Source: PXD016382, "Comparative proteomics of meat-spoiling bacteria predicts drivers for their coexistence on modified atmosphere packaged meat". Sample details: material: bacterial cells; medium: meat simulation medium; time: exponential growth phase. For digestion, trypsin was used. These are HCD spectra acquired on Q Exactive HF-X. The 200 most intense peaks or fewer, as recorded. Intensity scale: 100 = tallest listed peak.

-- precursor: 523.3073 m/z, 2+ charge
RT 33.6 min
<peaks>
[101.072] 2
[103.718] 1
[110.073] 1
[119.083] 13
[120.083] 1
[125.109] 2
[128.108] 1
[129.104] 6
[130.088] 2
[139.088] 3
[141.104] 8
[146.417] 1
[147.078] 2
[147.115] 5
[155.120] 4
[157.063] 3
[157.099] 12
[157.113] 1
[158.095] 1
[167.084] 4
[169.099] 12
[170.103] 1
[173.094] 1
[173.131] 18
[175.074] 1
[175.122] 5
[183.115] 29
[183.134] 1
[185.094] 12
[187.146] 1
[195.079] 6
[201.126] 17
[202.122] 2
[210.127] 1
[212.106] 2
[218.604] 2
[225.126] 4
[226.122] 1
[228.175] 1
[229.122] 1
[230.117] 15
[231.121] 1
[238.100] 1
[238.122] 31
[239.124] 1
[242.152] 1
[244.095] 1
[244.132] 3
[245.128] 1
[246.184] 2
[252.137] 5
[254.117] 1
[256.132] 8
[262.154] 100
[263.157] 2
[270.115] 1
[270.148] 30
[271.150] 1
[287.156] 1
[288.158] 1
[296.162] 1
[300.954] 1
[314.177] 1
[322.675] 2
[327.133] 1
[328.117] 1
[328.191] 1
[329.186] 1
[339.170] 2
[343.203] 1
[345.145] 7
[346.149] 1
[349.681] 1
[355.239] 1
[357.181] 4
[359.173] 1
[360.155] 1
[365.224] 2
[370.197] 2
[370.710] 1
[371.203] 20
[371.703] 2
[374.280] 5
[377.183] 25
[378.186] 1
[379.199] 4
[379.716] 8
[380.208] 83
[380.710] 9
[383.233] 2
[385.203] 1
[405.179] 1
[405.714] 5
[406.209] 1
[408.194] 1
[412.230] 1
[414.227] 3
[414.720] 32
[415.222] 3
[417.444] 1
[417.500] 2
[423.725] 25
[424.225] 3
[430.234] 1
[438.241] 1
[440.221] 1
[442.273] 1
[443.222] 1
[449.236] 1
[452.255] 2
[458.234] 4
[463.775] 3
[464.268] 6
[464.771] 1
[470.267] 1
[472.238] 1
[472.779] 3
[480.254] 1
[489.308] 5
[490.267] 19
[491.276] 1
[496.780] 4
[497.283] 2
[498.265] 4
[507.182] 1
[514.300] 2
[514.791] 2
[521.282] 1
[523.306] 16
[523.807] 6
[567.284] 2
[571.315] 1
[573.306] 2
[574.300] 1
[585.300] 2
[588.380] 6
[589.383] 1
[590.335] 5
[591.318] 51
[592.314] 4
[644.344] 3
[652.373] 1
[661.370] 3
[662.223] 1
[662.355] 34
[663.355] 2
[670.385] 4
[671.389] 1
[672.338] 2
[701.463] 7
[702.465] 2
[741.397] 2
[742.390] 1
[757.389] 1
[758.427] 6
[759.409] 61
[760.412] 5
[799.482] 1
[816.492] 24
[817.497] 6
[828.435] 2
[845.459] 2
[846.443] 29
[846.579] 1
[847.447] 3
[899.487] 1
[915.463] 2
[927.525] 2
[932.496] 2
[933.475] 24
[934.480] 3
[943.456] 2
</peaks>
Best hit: TQDLVDKVK, good
Mods: none
Elemental formula: C45H80N12O16
Calculated monoisotopic mass: 1044.5815 Da
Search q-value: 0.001
Termini: one end was not made by the enzyme
Order taken from the database: none
Peaks accounted for:
101.072,immonium Q
129.104,y1-H2O
130.088,y1-NH3
147.115,y1
202.122,a2
212.106,b2-H2O
228.175,y2-H2O
230.117,b2
231.121,b2 13C
246.184,y2
327.133,b3-H2O
328.117,b3-NH3
345.145,b3
346.149,b3 13C
374.280,y3
430.234,a4
440.221,b4-H2O
458.234,b4
463.775,y8-H2O^2+
464.268,y8-NH3^2+
464.771,y8-NH3^2+ 13C
472.779,y8^2+
489.308,y4
514.300,precursor-H2O^2+
514.791,precursor-NH3^2+
523.306,precursor^2+
523.807,precursor^2+ 13C
588.380,y5
589.383,y5 13C
701.463,y6
702.465,y6 13C
816.492,y7
817.497,y7 13C
899.487,b8
927.525,y8-NH3